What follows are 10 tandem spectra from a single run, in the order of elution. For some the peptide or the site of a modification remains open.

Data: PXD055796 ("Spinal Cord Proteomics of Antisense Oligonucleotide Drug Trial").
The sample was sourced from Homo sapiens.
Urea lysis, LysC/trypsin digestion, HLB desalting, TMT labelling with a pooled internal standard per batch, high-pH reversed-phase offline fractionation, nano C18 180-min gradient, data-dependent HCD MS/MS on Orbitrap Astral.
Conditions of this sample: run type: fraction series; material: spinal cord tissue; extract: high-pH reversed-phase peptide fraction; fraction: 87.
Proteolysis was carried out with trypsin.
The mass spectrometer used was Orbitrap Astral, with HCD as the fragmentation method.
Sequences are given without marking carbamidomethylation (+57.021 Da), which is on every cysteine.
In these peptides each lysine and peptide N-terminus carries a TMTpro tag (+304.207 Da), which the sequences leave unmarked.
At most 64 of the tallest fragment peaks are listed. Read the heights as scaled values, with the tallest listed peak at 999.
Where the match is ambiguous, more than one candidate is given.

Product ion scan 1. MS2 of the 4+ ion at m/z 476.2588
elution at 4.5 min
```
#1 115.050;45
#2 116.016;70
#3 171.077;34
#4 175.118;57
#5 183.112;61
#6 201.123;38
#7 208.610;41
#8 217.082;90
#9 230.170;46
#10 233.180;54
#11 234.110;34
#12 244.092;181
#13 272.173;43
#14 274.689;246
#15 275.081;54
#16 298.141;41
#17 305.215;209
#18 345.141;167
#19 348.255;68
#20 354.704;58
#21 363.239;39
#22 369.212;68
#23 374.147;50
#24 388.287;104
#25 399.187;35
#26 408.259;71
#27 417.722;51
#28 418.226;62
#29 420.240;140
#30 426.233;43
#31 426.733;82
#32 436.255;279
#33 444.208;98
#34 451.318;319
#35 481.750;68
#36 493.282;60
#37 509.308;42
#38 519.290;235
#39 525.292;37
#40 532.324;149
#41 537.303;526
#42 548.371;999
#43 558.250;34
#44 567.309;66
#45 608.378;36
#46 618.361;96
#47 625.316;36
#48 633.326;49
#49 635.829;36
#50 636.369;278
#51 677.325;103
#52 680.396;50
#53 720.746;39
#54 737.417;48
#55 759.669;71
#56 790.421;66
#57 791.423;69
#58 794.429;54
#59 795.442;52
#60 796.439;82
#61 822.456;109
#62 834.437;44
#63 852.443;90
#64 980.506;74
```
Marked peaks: {"y1": 451.318, "y2": 548.371, "y2 2+": 274.689, "y3 2+": 354.704, "y4": 822.456, "y6 2+": 525.292, "y8 2+": 633.326, "b1": 436.255, "b2": 537.303, "b3": 636.369, "b4": 737.417, "b5": 852.443, "b6": 980.506, "b2-H2O": 519.290, "b3-H2O": 618.361, "b5-H2O": 834.437, "a1": 408.259, "a2": 509.308, "a3": 608.378, "TV-H2O internal": 183.112, "TV internal": 201.123, "TD internal": 217.082, "DQ internal": 244.092, "NC internal": 275.081, "TDQ internal": 345.141, "VNC internal": 374.147, "VTDQ internal": 444.208, "cleaved tag": 305.215}
First choice: MTVTDQVNCPK isolated at M+1 (prob. 0.99)
Monoisotopic mass: 1900.0043 Da
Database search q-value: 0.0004
Neutral mass: 1901.006 Da (M+1 peak)

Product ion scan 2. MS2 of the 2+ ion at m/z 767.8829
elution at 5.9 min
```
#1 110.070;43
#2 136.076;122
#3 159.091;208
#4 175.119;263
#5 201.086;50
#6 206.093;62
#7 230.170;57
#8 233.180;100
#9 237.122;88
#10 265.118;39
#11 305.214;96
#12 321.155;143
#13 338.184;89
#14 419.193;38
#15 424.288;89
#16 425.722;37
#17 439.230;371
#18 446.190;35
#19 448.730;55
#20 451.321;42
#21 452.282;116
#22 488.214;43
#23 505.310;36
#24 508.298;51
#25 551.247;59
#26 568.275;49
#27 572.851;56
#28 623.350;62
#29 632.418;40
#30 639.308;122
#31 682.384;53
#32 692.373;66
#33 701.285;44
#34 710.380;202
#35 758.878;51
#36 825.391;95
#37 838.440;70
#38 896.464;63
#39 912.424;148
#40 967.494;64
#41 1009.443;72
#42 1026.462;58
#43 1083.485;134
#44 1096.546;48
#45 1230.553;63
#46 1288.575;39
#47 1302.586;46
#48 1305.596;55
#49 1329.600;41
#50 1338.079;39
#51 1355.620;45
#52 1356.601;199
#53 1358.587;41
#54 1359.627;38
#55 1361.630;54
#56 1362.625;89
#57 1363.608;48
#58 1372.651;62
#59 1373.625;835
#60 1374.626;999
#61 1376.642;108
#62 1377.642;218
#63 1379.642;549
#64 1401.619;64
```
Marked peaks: {"y1": 175.119, "y2": 338.184, "y3": 439.230, "y4": 568.275, "y5": 639.308, "y6": 825.391, "y7": 912.424, "y8": 1026.462, "y9": 1083.485, "b1": 452.282, "b3": 623.350, "b4": 710.380, "b5": 896.464, "b6": 967.494, "b7": 1096.546, "y2-NH3": 321.155, "y4-NH3": 551.247, "y8-NH3": 1009.443, "b4-H2O": 692.373, "a1": 424.288, "a4": 682.384, "precursor-H2O 2+": 758.878, "WAET internal": 488.214, "imm(Y)": 136.076, "imm(W)": 159.091, "cleaved tag": 305.214}
First choice: FGNSWAETYR (prob. 0.99)
Monoisotopic mass: 1533.7537 Da
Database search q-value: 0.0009
Neutral mass: 1533.751 Da

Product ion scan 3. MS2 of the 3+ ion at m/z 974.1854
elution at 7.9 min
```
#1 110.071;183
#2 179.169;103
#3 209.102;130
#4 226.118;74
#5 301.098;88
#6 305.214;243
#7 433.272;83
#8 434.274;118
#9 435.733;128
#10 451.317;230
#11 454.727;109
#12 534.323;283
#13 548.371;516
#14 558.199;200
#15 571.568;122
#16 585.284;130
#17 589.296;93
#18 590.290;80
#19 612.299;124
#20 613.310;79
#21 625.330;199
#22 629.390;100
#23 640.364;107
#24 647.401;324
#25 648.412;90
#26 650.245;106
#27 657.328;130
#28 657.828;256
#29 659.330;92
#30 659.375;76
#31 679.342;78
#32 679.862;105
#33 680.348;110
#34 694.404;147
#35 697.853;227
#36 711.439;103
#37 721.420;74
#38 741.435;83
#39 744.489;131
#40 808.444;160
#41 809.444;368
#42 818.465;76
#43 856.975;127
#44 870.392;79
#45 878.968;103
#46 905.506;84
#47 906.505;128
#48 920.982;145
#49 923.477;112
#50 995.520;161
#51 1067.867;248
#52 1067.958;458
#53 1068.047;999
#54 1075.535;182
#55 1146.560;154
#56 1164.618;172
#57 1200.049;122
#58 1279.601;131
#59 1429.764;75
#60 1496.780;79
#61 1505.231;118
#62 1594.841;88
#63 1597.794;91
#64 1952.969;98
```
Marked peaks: {"y1": 451.317, "y3": 694.404, "y4": 808.444, "y5": 923.477, "y8": 1164.618, "b1": 433.272, "b2": 534.323, "b3": 647.401, "b5": 818.465, "b6": 905.506, "b14 2+": 878.968, "b3-H2O": 629.390, "imm(H)": 110.071, "cleaved tag": 305.214}
First choice: QTIGNSCGTIGLIHAVAN[Deamidated]NQDK (prob. 0.80); else QTIGNSCGTIGLIHAVANN[Deamidated]QDK (prob. 0.10)
Neutral mass: 2919.534 Da

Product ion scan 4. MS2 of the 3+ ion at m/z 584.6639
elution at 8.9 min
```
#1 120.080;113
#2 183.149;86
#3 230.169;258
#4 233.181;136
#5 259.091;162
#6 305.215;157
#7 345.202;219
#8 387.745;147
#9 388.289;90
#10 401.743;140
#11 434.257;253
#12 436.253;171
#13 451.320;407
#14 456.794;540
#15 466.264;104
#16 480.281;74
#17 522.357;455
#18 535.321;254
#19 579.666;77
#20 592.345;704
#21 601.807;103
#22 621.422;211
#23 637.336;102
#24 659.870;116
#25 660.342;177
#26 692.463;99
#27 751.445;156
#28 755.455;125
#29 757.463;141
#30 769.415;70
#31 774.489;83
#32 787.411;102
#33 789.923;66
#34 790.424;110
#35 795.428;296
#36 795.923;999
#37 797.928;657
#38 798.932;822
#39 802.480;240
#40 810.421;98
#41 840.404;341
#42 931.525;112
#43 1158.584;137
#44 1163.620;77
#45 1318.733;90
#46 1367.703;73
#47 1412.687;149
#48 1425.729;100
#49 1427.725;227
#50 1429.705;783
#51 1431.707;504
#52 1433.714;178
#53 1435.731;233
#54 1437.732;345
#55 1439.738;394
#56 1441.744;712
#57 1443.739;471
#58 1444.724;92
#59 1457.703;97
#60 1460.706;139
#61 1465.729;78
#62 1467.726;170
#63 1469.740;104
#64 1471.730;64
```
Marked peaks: none
First choice: unassigned
Neutral mass: 1750.970 Da

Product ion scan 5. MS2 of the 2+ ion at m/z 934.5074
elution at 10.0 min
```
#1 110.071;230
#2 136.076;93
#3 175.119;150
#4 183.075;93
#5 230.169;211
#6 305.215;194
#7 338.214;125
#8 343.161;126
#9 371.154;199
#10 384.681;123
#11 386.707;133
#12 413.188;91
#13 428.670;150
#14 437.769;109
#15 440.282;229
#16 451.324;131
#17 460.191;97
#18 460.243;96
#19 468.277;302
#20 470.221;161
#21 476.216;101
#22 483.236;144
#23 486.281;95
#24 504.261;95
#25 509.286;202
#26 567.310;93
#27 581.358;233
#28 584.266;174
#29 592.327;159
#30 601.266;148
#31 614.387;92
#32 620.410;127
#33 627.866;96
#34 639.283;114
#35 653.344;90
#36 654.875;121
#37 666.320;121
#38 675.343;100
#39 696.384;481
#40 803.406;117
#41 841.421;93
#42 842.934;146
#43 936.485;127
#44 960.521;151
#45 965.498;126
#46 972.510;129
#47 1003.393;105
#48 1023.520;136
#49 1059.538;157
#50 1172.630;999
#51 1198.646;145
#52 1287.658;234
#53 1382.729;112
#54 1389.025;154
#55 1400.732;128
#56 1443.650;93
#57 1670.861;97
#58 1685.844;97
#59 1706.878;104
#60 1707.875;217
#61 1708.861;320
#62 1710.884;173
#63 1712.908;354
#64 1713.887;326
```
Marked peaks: {"y1": 175.119, "y9": 972.510, "y10": 1059.538, "y11": 1172.630, "y12": 1287.658, "y13": 1400.732, "b1": 468.277, "b2": 581.358, "b3": 696.384, "y8-H2O": 841.421, "y13-H2O": 1382.729, "a1": 440.282, "PSGE internal": 371.154, "PSGEV internal": 470.221, "imm(Y)": 136.076, "cleaved tag": 305.215}
First choice: YLDLSLNPSGEVTR (prob. 0.80)
Neutral mass: 1867.000 Da

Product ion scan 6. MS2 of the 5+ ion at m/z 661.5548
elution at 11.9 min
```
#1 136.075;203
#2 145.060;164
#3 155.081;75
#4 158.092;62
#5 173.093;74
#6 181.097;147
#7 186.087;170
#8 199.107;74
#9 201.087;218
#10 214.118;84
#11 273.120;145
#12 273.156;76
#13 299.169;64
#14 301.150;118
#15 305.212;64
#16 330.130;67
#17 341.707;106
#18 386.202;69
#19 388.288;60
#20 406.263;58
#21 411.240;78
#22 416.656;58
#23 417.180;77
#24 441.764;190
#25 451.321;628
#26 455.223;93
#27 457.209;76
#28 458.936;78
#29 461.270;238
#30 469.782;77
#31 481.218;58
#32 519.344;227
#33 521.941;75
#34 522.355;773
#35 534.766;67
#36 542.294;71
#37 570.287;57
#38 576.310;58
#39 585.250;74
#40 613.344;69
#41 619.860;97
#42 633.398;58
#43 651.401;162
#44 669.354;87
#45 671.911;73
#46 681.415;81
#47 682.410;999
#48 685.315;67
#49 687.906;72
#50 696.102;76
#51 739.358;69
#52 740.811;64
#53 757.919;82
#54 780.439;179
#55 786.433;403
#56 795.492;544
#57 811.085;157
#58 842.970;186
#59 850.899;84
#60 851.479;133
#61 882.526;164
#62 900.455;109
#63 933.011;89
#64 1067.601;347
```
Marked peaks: {"y1": 451.321, "y2": 522.355, "y3": 651.401, "y4": 780.439, "y5": 851.479, "y9 2+": 576.310, "b1": 406.263, "b2": 519.344, "b3": 682.410, "b4": 795.492, "b5": 882.526, "b7": 1067.601, "y3-H2O": 633.398, "SG internal": 145.060, "GQ-CO internal": 158.092, "AE-CO internal": 173.093, "GQ internal": 186.087, "AE internal": 201.087, "GGV internal": 214.118, "SGQ internal": 273.120, "GQI internal": 299.169, "VSGG internal": 301.150, "AEE internal": 330.130, "ISGQ internal": 386.202, "IGMD internal": 417.180, "PSSGQL internal": 570.287, "imm(Y)": 136.075, "cleaved tag": 305.212}
First choice: TIYISGQIGMDPSSGQLVSGGVAEEAK isolated at M+1 (prob. 0.90)
Monoisotopic mass: 3301.7361 Da
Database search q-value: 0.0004
Neutral mass: 3302.738 Da (M+1 peak)

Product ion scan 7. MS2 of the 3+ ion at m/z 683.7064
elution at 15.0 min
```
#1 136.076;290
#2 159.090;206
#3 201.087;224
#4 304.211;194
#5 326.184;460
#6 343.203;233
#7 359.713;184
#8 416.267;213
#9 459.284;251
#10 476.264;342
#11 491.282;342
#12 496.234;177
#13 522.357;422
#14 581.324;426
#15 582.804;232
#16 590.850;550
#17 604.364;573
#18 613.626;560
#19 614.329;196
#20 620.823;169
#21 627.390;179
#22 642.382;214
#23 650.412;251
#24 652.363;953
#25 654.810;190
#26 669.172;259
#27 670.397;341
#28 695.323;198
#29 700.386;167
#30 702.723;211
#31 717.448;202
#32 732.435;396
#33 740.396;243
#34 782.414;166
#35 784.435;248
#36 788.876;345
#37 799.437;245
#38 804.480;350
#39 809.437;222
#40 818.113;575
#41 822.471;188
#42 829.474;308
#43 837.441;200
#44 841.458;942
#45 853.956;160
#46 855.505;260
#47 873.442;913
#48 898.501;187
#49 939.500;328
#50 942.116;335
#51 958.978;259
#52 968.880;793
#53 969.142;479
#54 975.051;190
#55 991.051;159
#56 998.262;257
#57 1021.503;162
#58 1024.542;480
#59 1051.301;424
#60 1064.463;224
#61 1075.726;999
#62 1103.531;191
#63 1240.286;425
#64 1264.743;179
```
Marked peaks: {"y3": 343.203, "y6": 670.397, "y7": 799.437, "y8": 898.501, "b2": 581.324, "b3": 652.363, "b12 2+": 853.956, "y3-NH3": 326.184, "y7-NH3": 782.414, "imm(W)": 159.090}
First choice: FEAWLAEVEGR[Deamidated]LPAR (prob. 0.30)
Neutral mass: 2048.097 Da

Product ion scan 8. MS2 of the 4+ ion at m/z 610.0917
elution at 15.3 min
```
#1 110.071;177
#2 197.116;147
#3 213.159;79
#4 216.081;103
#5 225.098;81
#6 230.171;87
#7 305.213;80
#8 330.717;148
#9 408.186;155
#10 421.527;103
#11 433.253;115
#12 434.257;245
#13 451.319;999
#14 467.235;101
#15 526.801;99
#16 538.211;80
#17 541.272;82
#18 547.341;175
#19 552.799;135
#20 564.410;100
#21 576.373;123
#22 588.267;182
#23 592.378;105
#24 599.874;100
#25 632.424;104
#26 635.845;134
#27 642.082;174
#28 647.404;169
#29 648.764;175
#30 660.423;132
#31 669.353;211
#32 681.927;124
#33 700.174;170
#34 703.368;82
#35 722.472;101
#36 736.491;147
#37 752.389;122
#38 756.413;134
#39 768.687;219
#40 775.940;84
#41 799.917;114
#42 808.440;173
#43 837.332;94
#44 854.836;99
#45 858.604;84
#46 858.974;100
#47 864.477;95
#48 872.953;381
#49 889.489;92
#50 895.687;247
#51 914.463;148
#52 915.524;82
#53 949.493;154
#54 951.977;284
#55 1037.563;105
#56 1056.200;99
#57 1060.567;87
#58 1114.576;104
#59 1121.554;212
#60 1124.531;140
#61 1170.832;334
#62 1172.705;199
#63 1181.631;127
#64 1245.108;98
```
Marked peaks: {"y1": 451.319, "y2": 564.410, "b1": 434.257, "b2": 547.341, "b3": 660.423, "b5": 889.489, "b11 2+": 808.440, "b12 2+": 872.953, "b7-NH3": 1114.576, "b9-H2O 2+": 669.353, "b11-NH3 2+": 799.917, "a3": 632.424, "imm(H)": 110.071, "cleaved tag": 305.213}
First choice: ELINN[Deamidated]ELSHFLEEIK (prob. 0.65); else ELIN[Deamidated]NELSHFLEEIK (prob. 0.35)
Neutral mass: 2436.338 Da

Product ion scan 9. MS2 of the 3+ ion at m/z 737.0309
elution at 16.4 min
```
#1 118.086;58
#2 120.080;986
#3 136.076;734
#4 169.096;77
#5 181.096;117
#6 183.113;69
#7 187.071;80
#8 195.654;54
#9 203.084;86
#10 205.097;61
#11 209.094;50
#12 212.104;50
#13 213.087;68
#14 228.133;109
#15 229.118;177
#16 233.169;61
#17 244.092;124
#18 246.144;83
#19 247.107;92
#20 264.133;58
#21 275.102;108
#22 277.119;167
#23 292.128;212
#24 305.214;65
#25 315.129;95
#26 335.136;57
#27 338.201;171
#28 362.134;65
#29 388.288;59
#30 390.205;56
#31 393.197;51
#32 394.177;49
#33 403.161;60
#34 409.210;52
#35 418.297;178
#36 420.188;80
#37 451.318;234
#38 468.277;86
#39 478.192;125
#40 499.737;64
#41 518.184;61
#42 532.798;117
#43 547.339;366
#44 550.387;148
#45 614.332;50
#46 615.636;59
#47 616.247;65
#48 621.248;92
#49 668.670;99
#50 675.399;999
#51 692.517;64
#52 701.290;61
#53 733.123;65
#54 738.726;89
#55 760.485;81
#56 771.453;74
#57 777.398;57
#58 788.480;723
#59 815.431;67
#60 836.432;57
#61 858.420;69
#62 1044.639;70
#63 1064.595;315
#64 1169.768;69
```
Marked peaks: {"y1": 118.086, "y2": 246.144, "y3": 409.210, "b1": 418.297, "b2": 547.339, "b3": 675.399, "b4": 788.480, "b6": 1064.595, "y2-H2O": 228.133, "y2-NH3": 229.118, "b4-NH3": 771.453, "a4": 760.485, "AD internal": 187.071, "MA internal": 203.084, "DQ internal": 244.092, "QY-CO internal": 264.133, "FE internal": 277.119, "QY internal": 292.128, "ADQ internal": 315.129, "QYQ internal": 420.188, "ADQY internal": 478.192, "imm(F)": 120.080, "imm(Y)": 136.076, "cleaved tag": 305.214}
First choice: LEQLFEMADQYQYQV (prob. 0.99)
Monoisotopic mass: 2208.0734 Da
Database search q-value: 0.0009
Neutral mass: 2208.071 Da

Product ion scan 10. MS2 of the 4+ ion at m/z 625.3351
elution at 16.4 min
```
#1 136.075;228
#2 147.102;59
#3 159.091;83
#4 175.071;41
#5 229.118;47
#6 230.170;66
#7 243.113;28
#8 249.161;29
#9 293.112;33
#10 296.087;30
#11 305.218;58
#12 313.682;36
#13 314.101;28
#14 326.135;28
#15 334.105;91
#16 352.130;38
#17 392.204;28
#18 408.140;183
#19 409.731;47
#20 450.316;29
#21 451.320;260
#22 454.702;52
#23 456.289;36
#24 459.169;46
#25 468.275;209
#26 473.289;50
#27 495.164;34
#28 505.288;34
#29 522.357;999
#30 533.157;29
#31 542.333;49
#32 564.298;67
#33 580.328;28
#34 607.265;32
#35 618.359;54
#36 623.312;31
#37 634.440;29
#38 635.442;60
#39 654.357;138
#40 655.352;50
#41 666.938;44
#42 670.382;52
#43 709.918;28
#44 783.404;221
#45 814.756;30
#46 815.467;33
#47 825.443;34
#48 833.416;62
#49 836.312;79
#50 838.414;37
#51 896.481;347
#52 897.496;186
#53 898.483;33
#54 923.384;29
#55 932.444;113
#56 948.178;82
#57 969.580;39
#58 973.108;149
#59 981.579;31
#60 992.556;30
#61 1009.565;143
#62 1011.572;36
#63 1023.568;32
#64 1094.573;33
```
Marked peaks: {"y1": 451.320, "y2": 522.357, "y3": 635.442, "b1": 468.275, "b2": 654.357, "b3": 783.404, "b4": 896.481, "b5": 1009.565, "a5": 981.579, "DL internal": 229.118, "YE internal": 293.112, "DSM internal": 334.105, "YED internal": 408.140, "imm(Y)": 136.075, "imm(W)": 159.091}
First choice: YWELIYEDSMDLIAK isolated at M+1 (prob. 0.99)
Monoisotopic mass: 2496.3107 Da
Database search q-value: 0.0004
Neutral mass: 2497.311 Da (M+1 peak)